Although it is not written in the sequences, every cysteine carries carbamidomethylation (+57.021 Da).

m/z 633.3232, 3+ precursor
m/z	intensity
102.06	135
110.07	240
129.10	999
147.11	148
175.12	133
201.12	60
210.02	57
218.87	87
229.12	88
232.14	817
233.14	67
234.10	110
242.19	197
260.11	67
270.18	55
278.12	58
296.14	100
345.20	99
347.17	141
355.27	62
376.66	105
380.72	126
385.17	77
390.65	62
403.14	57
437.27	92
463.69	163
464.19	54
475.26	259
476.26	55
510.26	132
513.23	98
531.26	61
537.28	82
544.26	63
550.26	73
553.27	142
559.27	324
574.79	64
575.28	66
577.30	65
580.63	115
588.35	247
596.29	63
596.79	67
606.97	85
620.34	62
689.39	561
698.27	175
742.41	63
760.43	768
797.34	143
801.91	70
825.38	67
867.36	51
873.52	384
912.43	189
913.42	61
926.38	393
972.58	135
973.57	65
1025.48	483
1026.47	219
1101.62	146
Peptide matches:
1) GTHCNQVEVIATLKDGR	very strong
Theoretical neutral mass: 1896.9476 Da
Error: +0.1 ppm
Intensity explained: 57%
Bonds covered: 13 of 16
From protein: Platelet basic protein (PPBP, P02775)
Protein positions: 86-102
Species: Homo sapiens
Residues whose order the peaks leave open: G1-T2, C4-Q6
Annotation: 102.06 [Imm-E] | 110.07 [Imm-H] | 175.12 [y1] | 201.12 [internal VE-CO] | 229.12 [internal VE] | 232.14 [y2] | 242.19 [internal LK] | 278.12 [b3-H2O] | 296.14 [b3] | 345.20 [y6++] | 347.17 [y3] | 380.72 [y7++] | 390.65 [b7-NH3++] | 437.27 [y8++] | 463.69 [b8++] | 475.26 [y4] | 513.23 [b9++] | 580.63 [y15+++] | 588.35 [y5] | 596.29 [b11-H2O++] | 596.79 [b11-H2O++ isotope] | 689.39 [y6] | 698.27 [b6] | 760.43 [y7] | 797.34 [b7] | 873.52 [y8] | 926.38 [b8] | 972.58 [y9] | 1101.62 [y10]

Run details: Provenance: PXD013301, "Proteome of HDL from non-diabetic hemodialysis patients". Taxon: Homo sapiens. The sample: material: HDL from plasma; clinical group: hemodialysis, non-diabetic. Cleaved with trypsin. Note that the instrument was Q Exactive.